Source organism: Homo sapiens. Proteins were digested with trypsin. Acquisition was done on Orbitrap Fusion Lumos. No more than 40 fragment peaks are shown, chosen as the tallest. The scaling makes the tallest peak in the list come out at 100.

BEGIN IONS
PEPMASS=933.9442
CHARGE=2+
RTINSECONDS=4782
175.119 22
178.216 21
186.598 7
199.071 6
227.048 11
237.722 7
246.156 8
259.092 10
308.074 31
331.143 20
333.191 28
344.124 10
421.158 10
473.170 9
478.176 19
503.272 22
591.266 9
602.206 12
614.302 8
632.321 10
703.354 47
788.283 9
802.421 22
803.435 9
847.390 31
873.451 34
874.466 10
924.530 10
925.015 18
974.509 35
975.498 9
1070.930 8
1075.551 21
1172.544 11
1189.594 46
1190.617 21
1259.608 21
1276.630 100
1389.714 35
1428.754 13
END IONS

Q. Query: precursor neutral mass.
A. Using (m/z − 1.00728) × 2, the mass is 1865.874 Da.

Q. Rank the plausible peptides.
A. AVC[+57.0215]M[+15.9949]LSNTTAVAEAWAR (99%)

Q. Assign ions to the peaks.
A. y1 +R (175.119), y2 +A (246.156), y4 +AW (503.272), y5 +E (632.321), y6 +A (703.354), y7 +V (802.421), y8 +A (873.451), y9 +T (974.509), y10 +T (1075.551), y11 +N (1189.594), y12 +S (1276.630), y13 +L (1389.714), b3 +AVC[+57.0215] (331.143), b4 +M[+15.9949] (478.176), b5 +L (591.266), y5-H2O (614.302), y12-NH3 (1259.608), internal C[+57.0215]M[+15.9949] (308.074), internal C[+57.0215]M[+15.9949]L (421.158)

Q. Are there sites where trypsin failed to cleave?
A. None present.

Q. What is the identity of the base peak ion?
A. It is y12 at m/z 1276.630: the last 12 residues (SNTTAVAEAWAR), charge 1+.

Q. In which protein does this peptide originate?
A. Tubulin alpha-1C chain (TUBA1C, Q9BQE3), residues 374 to 390.